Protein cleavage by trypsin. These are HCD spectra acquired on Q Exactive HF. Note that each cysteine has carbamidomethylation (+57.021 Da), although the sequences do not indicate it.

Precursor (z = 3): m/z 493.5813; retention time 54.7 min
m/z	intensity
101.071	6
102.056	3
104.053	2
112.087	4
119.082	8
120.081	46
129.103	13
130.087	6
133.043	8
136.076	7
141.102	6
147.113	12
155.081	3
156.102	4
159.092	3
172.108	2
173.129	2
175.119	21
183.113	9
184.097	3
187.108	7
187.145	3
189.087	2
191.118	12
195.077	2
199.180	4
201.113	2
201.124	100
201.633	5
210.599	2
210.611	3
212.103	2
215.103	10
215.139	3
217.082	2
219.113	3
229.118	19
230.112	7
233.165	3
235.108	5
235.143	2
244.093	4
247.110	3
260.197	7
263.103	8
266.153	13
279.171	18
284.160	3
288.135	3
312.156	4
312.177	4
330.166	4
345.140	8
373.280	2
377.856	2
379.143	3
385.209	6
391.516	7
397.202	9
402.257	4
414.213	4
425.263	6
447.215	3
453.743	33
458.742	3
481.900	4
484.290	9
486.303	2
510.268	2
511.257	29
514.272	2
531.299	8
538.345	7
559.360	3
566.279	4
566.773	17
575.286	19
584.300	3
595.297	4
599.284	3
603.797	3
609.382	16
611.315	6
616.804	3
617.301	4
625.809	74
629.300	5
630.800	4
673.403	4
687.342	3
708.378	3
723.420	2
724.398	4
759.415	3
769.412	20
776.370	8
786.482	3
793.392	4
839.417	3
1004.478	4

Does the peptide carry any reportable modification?
Nope.

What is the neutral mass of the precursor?
The value is 1477.722 Da, the product of (m/z − 1.00728) and 3.

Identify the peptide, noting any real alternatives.
DLTQDIFDEARR 0.99

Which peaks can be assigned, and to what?
101.071 [Q immonium]; 102.056 [E immonium]; 112.087 [R-NH3 immonium]; 120.081 [F immonium]; 175.119 [y1+]; 187.145 [int(LT-CO)]; 201.124 [a2+]; 201.633 [y3++]; 212.103 [int(TQ-H2O)]; 215.139 [int(LT)]; 229.118 [b2+]; 230.112 [int(TQ)]; 235.108 [int(FD-CO)]; 244.093 [int(QD)]; 263.103 [int(FD)]; 266.153 [y4++]; 312.156 [b3-H2O+]; 330.166 [b3+]; 345.140 [int(TQD)]; 397.202 [y6++]; 402.257 [y3+]; 453.743 [y7++]; 511.257 [y8++]; 514.272 [y4-NH3+]; 531.299 [y4+]; 566.279 [y9-H2O++]; 566.773 [y9-NH3++]; 575.286 [y9++]; 616.804 [y10-H2O++]; 617.301 [y10-NH3++]; 625.809 [y10++]; 629.300 [y5-NH3+]; 776.370 [y6-NH3+]; 793.392 [y6+]; 1004.478 [y8-NH3+]

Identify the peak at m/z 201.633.
m/z 201.633 is due to y3++, that is, the last 3 residues (ARR), charge 2+.

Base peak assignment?
That's a2+ at m/z 201.124, in other words the first 2 residues (DL), charge 1+, minus CO.